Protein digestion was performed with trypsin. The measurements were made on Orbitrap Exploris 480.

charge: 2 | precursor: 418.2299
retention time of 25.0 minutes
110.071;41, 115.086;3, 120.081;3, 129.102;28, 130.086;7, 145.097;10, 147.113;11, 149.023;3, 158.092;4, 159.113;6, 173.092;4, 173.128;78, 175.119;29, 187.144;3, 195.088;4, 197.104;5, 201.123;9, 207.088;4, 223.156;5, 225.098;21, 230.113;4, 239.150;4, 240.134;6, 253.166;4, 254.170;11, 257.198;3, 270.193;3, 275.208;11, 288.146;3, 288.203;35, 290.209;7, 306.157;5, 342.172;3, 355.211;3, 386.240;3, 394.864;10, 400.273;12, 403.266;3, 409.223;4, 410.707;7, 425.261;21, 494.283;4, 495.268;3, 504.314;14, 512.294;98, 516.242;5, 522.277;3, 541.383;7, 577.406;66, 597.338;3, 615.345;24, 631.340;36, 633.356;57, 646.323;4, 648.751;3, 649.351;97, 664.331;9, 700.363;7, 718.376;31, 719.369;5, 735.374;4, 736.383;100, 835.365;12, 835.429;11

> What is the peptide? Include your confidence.
VSHSHIR
Conf.: 99%

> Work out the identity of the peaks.
175.119 -> y1; 288.203 -> y2; 425.261 -> y3; 512.294 -> y4; 649.351 -> y5; 736.383 -> y6; 158.092 -> y1-NH3; 270.193 -> y2-H2O; 494.283 -> y4-H2O; 495.268 -> y4-NH3; 631.340 -> y5-H2O; 718.376 -> y6-H2O; 306.157 -> b3-H2O; 159.113 -> a2; 409.223 -> prec-H2O++; 197.104 -> SH-CO internal; 207.088 -> SH-H2O internal; 225.098 -> SH internal; 110.071 -> imm H